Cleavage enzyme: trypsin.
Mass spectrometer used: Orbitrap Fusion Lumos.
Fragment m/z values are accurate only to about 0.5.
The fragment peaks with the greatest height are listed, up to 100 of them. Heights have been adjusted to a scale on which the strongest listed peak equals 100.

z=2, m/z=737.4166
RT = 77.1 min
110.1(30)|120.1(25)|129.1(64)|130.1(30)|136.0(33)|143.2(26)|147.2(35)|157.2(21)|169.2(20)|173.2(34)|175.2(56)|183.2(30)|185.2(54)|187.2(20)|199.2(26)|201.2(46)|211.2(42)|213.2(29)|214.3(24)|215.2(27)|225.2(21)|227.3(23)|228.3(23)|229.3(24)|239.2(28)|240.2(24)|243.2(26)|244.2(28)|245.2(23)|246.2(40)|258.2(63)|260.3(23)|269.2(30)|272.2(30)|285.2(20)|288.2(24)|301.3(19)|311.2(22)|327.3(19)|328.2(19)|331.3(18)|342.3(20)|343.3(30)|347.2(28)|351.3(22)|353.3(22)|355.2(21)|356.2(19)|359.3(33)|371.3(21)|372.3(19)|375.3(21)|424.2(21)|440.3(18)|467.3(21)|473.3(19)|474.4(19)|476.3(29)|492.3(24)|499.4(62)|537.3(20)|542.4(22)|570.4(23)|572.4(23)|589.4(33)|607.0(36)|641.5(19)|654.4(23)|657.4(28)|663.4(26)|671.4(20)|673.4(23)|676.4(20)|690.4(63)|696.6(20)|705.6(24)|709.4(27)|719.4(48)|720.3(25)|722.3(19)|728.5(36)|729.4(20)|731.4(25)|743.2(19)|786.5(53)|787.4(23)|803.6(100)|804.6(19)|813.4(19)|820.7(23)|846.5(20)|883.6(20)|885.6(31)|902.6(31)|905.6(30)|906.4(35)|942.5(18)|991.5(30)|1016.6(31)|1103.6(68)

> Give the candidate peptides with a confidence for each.
  AEGLSNVITLSTLR 0.99

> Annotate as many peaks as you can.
[(157.2, "y1-H2O"), (173.2, "a2"), (175.2, "y1"), (183.2, "b2-H2O"), (201.2, "b2"), (258.2, "b3"), (288.2, "y2"), (343.3, "a4"), (371.3, "b4 or y3-H2O"), (440.3, "b5-H2O"), (476.3, "y4"), (572.4, "b6 or y5-NH3"), (589.4, "y5"), (671.4, "b7"), (690.4, "y6"), (728.5, "precursor-H2O++"), (803.6, "y7"), (804.6, "y7 M+1"), (885.6, "b9"), (902.6, "y8"), (1016.6, "y9"), (1103.6, "y10")]

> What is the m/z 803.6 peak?
That peak, m/z 803.6, is y7: the last 7 residues (ITLSTLR), charge 1+.